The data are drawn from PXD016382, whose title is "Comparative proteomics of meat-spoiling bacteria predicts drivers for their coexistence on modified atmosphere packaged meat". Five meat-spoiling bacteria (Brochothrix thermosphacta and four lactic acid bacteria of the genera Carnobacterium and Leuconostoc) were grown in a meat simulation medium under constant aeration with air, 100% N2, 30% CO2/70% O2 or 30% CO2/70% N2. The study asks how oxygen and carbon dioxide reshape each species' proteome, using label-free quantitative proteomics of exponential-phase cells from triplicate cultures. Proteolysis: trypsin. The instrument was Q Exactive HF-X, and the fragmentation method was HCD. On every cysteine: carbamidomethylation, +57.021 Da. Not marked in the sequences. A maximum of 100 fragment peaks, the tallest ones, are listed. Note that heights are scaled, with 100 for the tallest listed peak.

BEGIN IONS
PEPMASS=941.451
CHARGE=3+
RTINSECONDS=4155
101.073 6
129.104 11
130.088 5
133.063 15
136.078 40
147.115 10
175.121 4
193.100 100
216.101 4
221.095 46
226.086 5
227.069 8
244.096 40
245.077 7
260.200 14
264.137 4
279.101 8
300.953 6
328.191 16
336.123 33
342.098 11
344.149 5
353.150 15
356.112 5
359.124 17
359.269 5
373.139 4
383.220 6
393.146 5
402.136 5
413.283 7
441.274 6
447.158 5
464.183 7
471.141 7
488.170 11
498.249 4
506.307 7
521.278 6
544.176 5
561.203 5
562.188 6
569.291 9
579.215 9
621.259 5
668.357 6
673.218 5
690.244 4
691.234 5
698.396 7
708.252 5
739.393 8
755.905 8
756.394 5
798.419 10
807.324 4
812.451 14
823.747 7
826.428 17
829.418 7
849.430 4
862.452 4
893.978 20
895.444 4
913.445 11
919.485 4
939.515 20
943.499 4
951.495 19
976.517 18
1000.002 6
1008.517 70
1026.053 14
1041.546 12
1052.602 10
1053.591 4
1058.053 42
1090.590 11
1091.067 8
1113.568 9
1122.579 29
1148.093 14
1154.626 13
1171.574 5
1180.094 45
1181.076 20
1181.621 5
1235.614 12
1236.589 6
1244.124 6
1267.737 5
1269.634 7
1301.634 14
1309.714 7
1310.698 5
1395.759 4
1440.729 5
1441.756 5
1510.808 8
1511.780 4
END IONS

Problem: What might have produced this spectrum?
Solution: GYDQDEVNDYLDQIIKDYEM(ox)VLK
Confidence: high

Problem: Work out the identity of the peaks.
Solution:
| m/z | ion |
|---|---|
| 193.100 | a2 |
| 1008.517 | y16^2 |
| 221.095 | b2 |
| 1180.094 | y19^2 |
| 1058.053 | y17^2 |
| 136.078 | imm(Y) |
| 244.096 | int. DQ |
| 336.123 | b3 |
| 1122.579 | y18^2 |
| 893.978 | y14^2 |
| 951.495 | y15^2 |
| 976.517 | y16-CH4SO^2 |
| 359.124 | int. DQD |
| 1026.053 | y17-CH4SO^2 |
| 1301.634 | y21^2 |
| 260.200 | y2 |
| 1148.093 | y19-CH4SO^2 |
| 812.451 | y13^2 |
| 1154.626 | y9 |
| 1235.614 | y20-NH3^2 |
| 1041.546 | y8 |
| 129.104 | y1-H2O |
| 913.445 | y7 |
| 488.170 | int. DQDE |
| 798.419 | y6 |
| 147.115 | y1 |
| 1113.568 | y18-H2O^2 |
| 579.215 | b5 |
| 755.905 | y12^2 |
| 279.101 | int. YD |
| 1510.808 | y12 |
| 506.307 | y4 |
| 464.183 | b4 |
| 1269.634 | y21-CH4SO^2 |
| 698.396 | y11^2 |
| 521.278 | y8^2 |
| 562.188 | b5-NH3 |
| 1000.002 | y16-NH3^2 |
| 1244.124 | y20^2 |
| 101.073 | imm(Q) |
| 708.252 | b6 |
| 344.149 | int. DEV |
| 359.269 | y3 |
| 691.234 | b6-NH3 |
| 393.146 | int. NDY |
| 447.158 | b4-NH3 |
| 561.203 | b5-H2O |
| 1171.574 | y19-NH3^2 |
| 130.088 | y1-NH3 |
| 373.139 | int. QDE |
| 1395.759 | y11 |
| 807.324 | b7 |
| 690.244 | b6-H2O |
| 216.101 | int. DQ-CO |
| 895.444 | y7-H2O |

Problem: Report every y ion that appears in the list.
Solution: y1, y2, y3, y4, y6, y7, y8, y9, y11, y12, y13, y14, y15, y16, y17, y18, y19, y20 and y21.

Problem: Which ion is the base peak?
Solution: The signal at m/z 193.100 is annotated a2: the first 2 residues (GY), charge 1+, minus CO.

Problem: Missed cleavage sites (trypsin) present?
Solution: 1: after K16.